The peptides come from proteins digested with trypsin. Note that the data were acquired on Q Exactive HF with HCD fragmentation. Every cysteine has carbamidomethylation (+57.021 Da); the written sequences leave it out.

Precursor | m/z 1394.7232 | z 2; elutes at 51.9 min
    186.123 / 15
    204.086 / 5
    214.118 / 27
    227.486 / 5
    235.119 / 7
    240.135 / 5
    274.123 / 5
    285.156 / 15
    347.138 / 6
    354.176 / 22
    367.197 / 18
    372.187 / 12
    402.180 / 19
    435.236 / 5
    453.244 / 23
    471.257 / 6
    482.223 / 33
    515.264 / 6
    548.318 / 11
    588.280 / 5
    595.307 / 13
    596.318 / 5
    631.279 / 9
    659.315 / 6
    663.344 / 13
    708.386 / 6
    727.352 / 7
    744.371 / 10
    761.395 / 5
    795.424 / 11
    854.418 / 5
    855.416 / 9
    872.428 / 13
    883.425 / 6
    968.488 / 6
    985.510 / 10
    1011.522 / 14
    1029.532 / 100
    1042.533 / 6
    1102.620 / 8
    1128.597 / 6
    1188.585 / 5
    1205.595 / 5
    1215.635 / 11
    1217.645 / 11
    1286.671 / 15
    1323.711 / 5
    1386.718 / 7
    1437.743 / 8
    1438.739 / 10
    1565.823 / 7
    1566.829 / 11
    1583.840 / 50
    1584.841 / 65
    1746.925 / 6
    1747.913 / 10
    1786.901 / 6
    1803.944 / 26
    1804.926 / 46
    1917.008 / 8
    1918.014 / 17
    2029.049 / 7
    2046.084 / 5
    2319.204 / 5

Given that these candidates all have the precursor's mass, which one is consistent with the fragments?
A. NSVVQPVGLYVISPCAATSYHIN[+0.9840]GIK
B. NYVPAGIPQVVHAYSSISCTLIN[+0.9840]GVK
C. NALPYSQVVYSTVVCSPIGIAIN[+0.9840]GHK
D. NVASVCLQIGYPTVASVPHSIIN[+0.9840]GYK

Candidate D, NVASVCLQIGYPTVASVPHSIIN[+0.9840]GYK. Number of matched b and y ions: 0 for A, 0 for B, 1 for C and 21 for D.

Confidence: secure, 99%
Peak labels: {"y9": 1029.532, "y15 isotope": 1584.841, "y15": 1583.840, "y4": 482.223, "b2": 214.118, "b5-18": 453.244, "b4-18": 354.176, "int. CLQ": 402.180, "y3": 367.197, "y18 isotope": 1918.014, "b3": 285.156, "y12": 1286.671, "a2": 186.123, "y9-18": 1011.522, "int. PHSIIN[+0.9840]": 663.344, "y5": 595.307, "b8": 872.428, "b4": 372.187, "y15-18 isotope": 1566.829, "y7": 795.424, "int. PHSII": 548.318, "y11": 1215.635, "b7": 744.371, "b9": 985.510, "b6": 631.279, "y18": 1917.008, "y15-18": 1565.823, "int. PH": 235.119, "int. SVC": 347.138, "y10": 1128.597, "int. CLQI": 515.264, "y6": 708.386, "b9-17": 968.488, "y17-17": 1786.901, "b10": 1042.533, "b5": 471.257, "b8-18": 854.418, "int. PHSI": 435.236, "int. CL": 274.123, "b11": 1205.595}